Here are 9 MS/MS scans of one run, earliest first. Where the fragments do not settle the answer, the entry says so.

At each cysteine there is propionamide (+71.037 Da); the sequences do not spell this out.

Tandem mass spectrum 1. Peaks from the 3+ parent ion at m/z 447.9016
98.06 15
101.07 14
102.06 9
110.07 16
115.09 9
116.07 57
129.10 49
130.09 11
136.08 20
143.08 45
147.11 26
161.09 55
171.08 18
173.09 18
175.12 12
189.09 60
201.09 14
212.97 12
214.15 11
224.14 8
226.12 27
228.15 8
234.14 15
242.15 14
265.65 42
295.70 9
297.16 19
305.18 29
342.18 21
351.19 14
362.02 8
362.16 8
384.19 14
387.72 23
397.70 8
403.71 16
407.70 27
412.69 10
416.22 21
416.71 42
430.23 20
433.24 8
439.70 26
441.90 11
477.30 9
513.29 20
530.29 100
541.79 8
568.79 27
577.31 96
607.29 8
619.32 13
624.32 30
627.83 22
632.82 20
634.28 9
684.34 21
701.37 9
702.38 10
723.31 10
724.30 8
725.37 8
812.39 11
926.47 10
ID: STARPNGQPQASK [99%]
Mods: none | Chemical formula: C54H92N20O20 | Monoisotopic mass: 1340.6797 Da | Mass error: +2.5 ppm | Share of listed intensity explained: 56% | Species: Bos taurus
Matched peaks:
98.06 15 ?
101.07 14 Q immonium
102.06 9 ?
110.07 16 ?
115.09 9 ?
116.07 57 ?
129.10 49 y1-H2O+
130.09 11 y1-NH3+
136.08 20 ?
143.08 45 ?
147.11 26 y1+
161.09 55 a2+
171.08 18 b2-H2O+
173.09 18 TA internal
175.12 12 ?
189.09 60 b2+
201.09 14 ?
212.97 12 ?
214.15 11 ?
224.14 8 ?
226.12 27 QP internal
228.15 8 AR internal
234.14 15 y2+
242.15 14 ?
265.65 42 y5++
295.70 9 ?
297.16 19 PQA internal
305.18 29 y3+
342.18 21 ?
351.19 14 ?
362.02 8 ?
362.16 8 ?
384.19 14 ?
387.72 23 ?
397.70 8 b8-H2O++
403.71 16 ?
407.70 27 ?
412.69 10 ?
416.22 21 b4+
416.71 42 ?
430.23 20 ?
433.24 8 y4+
439.70 26 ?
441.90 11 prec-H2O+++
477.30 9 ?
513.29 20 b5+
530.29 100 y5+
541.79 8 y10++
568.79 27 y11-NH3++
577.31 96 y11++
607.29 8 ?
619.32 13 y12-NH3++
624.32 30 ?
627.83 22 y12++
632.82 20 ?
634.28 9 ?
684.34 21 b7+
701.37 9 ?
702.38 10 ?
723.31 10 ?
724.30 8 ?
725.37 8 ?
812.39 11 b8+
926.47 10 y9+

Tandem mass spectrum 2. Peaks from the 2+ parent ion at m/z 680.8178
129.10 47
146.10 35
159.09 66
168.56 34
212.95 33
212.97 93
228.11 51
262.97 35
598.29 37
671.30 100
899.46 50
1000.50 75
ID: WCTISTHEANK [90%]
Mods: only the fixed ones | Chemical formula: C58H89N17O19S | Monoisotopic mass: 1359.6241 Da | Mass error: -2.3 ppm | Share of listed intensity explained: 42% | Species: Bos taurus
Matched peaks:
129.10 47 y1-H2O+
146.10 35 ?
159.09 66 W immonium
168.56 34 ?
212.95 33 ?
212.97 93 ?
228.11 51 ?
262.97 35 ?
598.29 37 y5+
671.30 100 ?
899.46 50 y8+
1000.50 75 y9+

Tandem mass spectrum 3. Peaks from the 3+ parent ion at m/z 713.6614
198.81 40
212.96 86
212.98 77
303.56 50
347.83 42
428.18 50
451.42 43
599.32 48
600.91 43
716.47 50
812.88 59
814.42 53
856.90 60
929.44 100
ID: SPDQSPNQDQLDSQSTVHR [90%]
Mods: none | Chemical formula: C85H135N29O36 | Monoisotopic mass: 2137.9625 Da | Mass error: -0.0 ppm | Share of listed intensity explained: 39% | Species: Bos taurus
Matched peaks:
198.81 40 ?
212.96 86 ?
212.98 77 ?
303.56 50 ?
347.83 42 ?
428.18 50 b4+
451.42 43 ?
599.32 48 y5+
600.91 43 ?
716.47 50 ?
812.88 59 y14++
814.42 53 y7+
856.90 60 ?
929.44 100 y8+

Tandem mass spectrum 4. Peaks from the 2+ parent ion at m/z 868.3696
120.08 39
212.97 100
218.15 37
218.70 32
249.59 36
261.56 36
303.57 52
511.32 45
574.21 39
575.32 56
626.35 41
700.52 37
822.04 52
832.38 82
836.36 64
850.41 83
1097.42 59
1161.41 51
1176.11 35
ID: (pyro)-QGDEVSM(ox)HYDPM(ox)IAK [60%]
Matched peaks:
120.08 39 ?
212.97 100 ?
218.15 37 y2+
218.70 32 ?
249.59 36 ?
261.56 36 ?
303.57 52 ?
511.32 45 y5-CH4SO+
574.21 39 ?
575.32 56 y5+
626.35 41 y6-CH4SO+
700.52 37 ?
822.04 52 ?
832.38 82 ?
836.36 64 ?
850.41 83 ?
1097.42 59 ?
1161.41 51 b10+
1176.11 35 ?

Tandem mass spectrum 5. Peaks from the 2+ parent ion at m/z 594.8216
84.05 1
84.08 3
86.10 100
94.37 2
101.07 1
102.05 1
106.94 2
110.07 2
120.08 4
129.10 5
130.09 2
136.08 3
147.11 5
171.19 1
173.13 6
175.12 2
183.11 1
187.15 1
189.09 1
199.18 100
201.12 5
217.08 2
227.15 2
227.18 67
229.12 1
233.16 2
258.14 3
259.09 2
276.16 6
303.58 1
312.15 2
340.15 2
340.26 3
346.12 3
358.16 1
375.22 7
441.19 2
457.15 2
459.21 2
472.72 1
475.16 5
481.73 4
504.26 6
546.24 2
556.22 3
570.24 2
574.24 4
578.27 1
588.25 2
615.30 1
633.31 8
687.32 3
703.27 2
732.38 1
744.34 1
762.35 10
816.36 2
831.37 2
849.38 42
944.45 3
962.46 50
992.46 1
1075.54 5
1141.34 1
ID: LLLSEEEVEK [99%]
Mods: none | Chemical formula: C52H89N11O20 | Monoisotopic mass: 1187.6285 Da | Mass error: +0.1 ppm | Share of listed intensity explained: 90% | Species: Bos taurus
Matched peaks:
84.05 1 E-H2O immonium
84.08 3 K-NH3 immonium
86.10 100 L/I immonium
94.37 2 ?
101.07 1 ?
102.05 1 E immonium
106.94 2 ?
110.07 2 ?
120.08 4 ?
129.10 5 y1-H2O+
130.09 2 y1-NH3+
136.08 3 ?
147.11 5 y1+
171.19 1 ?
173.13 6 LS-CO internal
175.12 2 ?
183.11 1 LS-H2O internal
187.15 1 ?
189.09 1 SE-CO internal
199.18 100 a2+
201.12 5 LS internal
217.08 2 SE internal
227.15 2 ?
227.18 67 b2+
229.12 1 EV internal
233.16 2 ?
258.14 3 y2-H2O+
259.09 2 EE internal
276.16 6 y2+
303.58 1 ?
312.15 2 ?
340.15 2 EEV-H2O internal
340.26 3 b3+
346.12 3 SEE internal
358.16 1 EEV internal
375.22 7 y3+
441.19 2 ?
457.15 2 ?
459.21 2 LSEE internal
472.72 1 ?
475.16 5 SEEE internal
481.73 4 y8++
504.26 6 y4+
546.24 2 ?
556.22 3 ?
570.24 2 ?
574.24 4 ?
578.27 1 ?
588.25 2 ?
615.30 1 y5-H2O+
633.31 8 y5+
687.32 3 ?
703.27 2 ?
732.38 1 ?
744.34 1 y6-H2O+
762.35 10 y6+
816.36 2 ?
831.37 2 y7-H2O+
849.38 42 y7+
944.45 3 y8-H2O+
962.46 50 y8+
992.46 1 ?
1075.54 5 y9+
1141.34 1 ?

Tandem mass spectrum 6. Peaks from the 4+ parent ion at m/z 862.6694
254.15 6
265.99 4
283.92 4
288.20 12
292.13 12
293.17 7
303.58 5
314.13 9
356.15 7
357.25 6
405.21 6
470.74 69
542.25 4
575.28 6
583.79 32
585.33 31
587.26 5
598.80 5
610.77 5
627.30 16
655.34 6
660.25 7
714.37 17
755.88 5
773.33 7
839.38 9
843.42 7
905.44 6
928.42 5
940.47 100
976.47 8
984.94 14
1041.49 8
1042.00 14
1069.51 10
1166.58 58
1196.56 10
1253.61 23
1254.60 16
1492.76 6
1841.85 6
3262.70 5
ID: ISAEDADAPSSPNSHVVYQLLSPEPEEPAELR [90%]
Mods: none | Chemical formula: C149H231N39O55 | Monoisotopic mass: 3446.6478 Da | Mass error: +0.2 ppm | Share of listed intensity explained: 81% | Species: Bos taurus
Matched peaks:
254.15 6 b3-H2O+
265.99 4 ?
283.92 4 ?
288.20 12 y2+
292.13 12 YQ internal
293.17 7 y5++
303.58 5 ?
314.13 9 SPE internal
356.15 7 EPE internal
357.25 6 ?
405.21 6 YQL internal
470.74 69 y8++
542.25 4 ?
575.28 6 y10-NH3++
583.79 32 y10++
585.33 31 y5+
587.26 5 b6+
598.80 5 ?
610.77 5 ?
627.30 16 y11++
655.34 6 ?
660.25 7 ?
714.37 17 y6+
755.88 5 ?
773.33 7 b8+
839.38 9 b17++
843.42 7 y7+
905.44 6 ?
928.42 5 ?
940.47 100 y8+
976.47 8 ?
984.94 14 b19++
1041.49 8 b20++
1042.00 14 ?
1069.51 10 y9+
1166.58 58 y10+
1196.56 10 ?
1253.61 23 y11+
1254.60 16 b24++
1492.76 6 ?
1841.85 6 ?
3262.70 5 ?

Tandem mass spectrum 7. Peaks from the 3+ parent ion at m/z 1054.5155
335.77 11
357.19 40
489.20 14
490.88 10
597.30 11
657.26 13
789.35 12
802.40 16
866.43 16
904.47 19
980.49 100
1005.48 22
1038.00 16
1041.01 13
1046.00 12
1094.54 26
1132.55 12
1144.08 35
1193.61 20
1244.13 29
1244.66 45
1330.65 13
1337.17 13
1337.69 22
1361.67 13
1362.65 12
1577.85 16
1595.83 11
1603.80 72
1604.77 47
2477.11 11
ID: ADSNTWTVVLDPMKPGGPYEVMAQQTLGR [90%]
Mods: none | Chemical formula: C138H217N37O44S2 | Monoisotopic mass: 3160.5322 Da | Mass error: -2.4 ppm | Share of listed intensity explained: 59% | Species: Bos taurus
Matched peaks:
335.77 11 ?
357.19 40 PMK internal
489.20 14 b5+
490.88 10 ?
597.30 11 ?
657.26 13 b6-H2O+
789.35 12 ?
802.40 16 y15++
866.43 16 y16++
904.47 19 y8+
980.49 100 y18++
1005.48 22 ?
1038.00 16 y19++
1041.01 13 ?
1046.00 12 ?
1094.54 26 y20++
1132.55 12 ?
1144.08 35 y21++
1193.61 20 y22++
1244.13 29 y23++
1244.66 45 ?
1330.65 13 ?
1337.17 13 y24++
1337.69 22 ?
1361.67 13 ?
1362.65 12 ?
1577.85 16 ?
1595.83 11 ?
1603.80 72 y15+
1604.77 47 ?
2477.11 11 ?

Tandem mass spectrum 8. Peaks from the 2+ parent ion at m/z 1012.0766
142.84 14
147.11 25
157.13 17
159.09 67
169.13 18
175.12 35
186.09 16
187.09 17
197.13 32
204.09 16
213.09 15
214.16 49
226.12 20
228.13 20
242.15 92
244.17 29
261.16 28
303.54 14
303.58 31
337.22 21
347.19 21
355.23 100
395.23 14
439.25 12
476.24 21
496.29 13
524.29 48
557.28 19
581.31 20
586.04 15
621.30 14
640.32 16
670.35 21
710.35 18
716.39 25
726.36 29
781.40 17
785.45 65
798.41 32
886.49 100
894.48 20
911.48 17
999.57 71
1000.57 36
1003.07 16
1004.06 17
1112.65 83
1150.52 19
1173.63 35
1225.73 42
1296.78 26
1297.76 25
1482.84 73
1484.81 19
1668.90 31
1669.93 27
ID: QLLWGEALLITPVLEAEK [99%]
Mods: none | Chemical formula: C95H155N21O27 | Monoisotopic mass: 2022.1401 Da | Mass error: -0.7 ppm | Share of listed intensity explained: 63% | Species: Bos taurus
Matched peaks:
142.84 14 ?
147.11 25 y1+
157.13 17 ?
159.09 67 W immonium
169.13 18 PV-CO internal
175.12 35 ?
186.09 16 ?
187.09 17 ?
197.13 32 PV internal
204.09 16 ?
213.09 15 ?
214.16 49 a2+
226.12 20 ?
228.13 20 ?
242.15 92 b2+
244.17 29 ?
261.16 28 ?
303.54 14 ?
303.58 31 ?
337.22 21 b3-H2O+
347.19 21 y3+
355.23 100 b3+
395.23 14 ?
439.25 12 ?
476.24 21 y4+
496.29 13 ?
524.29 48 b4-NH3+
557.28 19 ?
581.31 20 b5-NH3+
586.04 15 ?
621.30 14 ?
640.32 16 ?
670.35 21 ?
710.35 18 b6-NH3+
716.39 25 ?
726.36 29 ?
781.40 17 b7-NH3+
785.45 65 y7+
798.41 32 b7+
886.49 100 y8+
894.48 20 b8-NH3+
911.48 17 ?
999.57 71 y9+
1000.57 36 ?
1003.07 16 prec-H2O++
1004.06 17 ?
1112.65 83 y10+
1150.52 19 ?
1173.63 35 ?
1225.73 42 y11+
1296.78 26 y12+
1297.76 25 ?
1482.84 73 y14+
1484.81 19 ?
1668.90 31 y15+
1669.93 27 ?

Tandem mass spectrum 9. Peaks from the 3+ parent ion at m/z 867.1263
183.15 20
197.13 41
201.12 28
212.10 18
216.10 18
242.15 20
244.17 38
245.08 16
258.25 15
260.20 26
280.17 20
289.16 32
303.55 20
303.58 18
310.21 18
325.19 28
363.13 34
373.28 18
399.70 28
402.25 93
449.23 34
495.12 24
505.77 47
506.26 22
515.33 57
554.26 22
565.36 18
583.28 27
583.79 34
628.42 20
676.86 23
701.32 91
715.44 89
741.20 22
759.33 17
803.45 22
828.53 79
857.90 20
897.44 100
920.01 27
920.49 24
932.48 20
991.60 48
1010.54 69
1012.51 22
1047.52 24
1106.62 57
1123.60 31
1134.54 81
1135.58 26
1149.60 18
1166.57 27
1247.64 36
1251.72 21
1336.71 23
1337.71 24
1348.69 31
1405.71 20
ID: HTDSLFPVLLQTLSDESDEVILK [90%]
Mods: none | Chemical formula: C116H187N27O40 | Monoisotopic mass: 2598.3429 Da | Mass error: +5.5 ppm | Share of listed intensity explained: 37% | Species: Bos taurus
Matched peaks:
183.15 20 ?
197.13 41 ?
201.12 28 ?
212.10 18 ?
216.10 18 ?
242.15 20 ?
244.17 38 ?
245.08 16 ?
258.25 15 ?
260.20 26 y2+
280.17 20 ?
289.16 32 ?
303.55 20 ?
303.58 18 ?
310.21 18 PVL internal
325.19 28 ?
363.13 34 ?
373.28 18 y3+
399.70 28 b7++
402.25 93 ?
449.23 34 b8++
495.12 24 ?
505.77 47 b9++
506.26 22 ?
515.33 57 ?
554.26 22 b5+
565.36 18 ?
583.28 27 ?
583.79 34 ?
628.42 20 ?
676.86 23 b12++
701.32 91 b6+
715.44 89 ?
741.20 22 ?
759.33 17 ?
803.45 22 y7+
828.53 79 ?
857.90 20 ?
897.44 100 b8+
920.01 27 ?
920.49 24 ?
932.48 20 y8+
991.60 48 ?
1010.54 69 b9+
1012.51 22 ?
1047.52 24 y9+
1106.62 57 ?
1123.60 31 b10+
1134.54 81 y10+
1135.58 26 ?
1149.60 18 ?
1166.57 27 ?
1247.64 36 y11+
1251.72 21 ?
1336.71 23 ?
1337.71 24 ?
1348.69 31 y12+
1405.71 20 ?

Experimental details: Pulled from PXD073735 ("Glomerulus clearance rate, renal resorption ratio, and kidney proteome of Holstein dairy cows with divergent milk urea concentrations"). The sample derives from Bos taurus. The sample: strain: German Holstein; material: kidney cortex and medulla; medium: total mixed ration, 15% crude protein. Proteins were cut into peptides with trypsin. Run on Q Exactive HF.